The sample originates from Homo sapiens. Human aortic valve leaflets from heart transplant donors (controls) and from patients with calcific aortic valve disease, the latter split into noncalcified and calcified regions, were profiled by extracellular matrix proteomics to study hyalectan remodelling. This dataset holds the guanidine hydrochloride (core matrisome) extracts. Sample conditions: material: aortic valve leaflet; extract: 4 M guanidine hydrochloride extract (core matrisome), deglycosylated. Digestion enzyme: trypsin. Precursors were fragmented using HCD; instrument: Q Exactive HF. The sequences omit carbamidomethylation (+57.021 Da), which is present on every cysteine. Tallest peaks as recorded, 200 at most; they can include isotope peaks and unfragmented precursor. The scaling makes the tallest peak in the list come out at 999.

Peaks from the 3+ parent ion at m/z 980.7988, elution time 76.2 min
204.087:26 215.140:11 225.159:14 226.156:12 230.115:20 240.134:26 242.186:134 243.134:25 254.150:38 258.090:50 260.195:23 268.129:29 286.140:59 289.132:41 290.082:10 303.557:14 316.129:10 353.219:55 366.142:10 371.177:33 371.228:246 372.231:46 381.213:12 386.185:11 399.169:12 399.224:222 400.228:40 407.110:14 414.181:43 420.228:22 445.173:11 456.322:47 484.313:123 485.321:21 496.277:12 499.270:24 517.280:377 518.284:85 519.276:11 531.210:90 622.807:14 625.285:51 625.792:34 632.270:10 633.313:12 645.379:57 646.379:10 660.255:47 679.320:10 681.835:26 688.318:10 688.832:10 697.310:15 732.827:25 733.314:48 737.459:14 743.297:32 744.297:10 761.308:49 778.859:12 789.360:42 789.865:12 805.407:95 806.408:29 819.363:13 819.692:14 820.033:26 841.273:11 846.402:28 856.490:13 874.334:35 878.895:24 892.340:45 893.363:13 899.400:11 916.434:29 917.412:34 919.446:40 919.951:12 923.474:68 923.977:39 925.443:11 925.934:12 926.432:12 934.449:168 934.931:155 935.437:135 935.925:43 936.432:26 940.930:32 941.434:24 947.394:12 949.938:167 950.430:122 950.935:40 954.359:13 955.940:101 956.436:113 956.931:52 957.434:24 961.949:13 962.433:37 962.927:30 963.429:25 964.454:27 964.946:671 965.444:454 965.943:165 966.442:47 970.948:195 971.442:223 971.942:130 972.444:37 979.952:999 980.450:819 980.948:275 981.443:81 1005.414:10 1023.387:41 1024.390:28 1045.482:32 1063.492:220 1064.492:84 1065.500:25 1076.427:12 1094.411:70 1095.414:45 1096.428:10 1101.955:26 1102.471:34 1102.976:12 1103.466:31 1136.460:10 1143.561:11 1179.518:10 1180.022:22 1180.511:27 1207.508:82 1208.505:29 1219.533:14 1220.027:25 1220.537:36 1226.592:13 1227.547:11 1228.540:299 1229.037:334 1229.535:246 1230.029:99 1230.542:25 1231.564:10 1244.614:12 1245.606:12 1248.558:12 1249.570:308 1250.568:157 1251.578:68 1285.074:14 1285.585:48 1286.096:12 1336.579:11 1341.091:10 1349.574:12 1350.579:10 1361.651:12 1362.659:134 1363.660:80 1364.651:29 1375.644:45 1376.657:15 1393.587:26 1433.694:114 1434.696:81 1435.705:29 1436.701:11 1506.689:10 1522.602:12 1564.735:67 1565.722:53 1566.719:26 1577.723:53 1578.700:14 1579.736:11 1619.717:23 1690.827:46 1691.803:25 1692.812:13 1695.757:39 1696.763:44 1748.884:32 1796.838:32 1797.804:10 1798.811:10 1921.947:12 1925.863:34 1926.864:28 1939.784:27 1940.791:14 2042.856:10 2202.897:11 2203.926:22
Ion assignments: none
Candidate: none found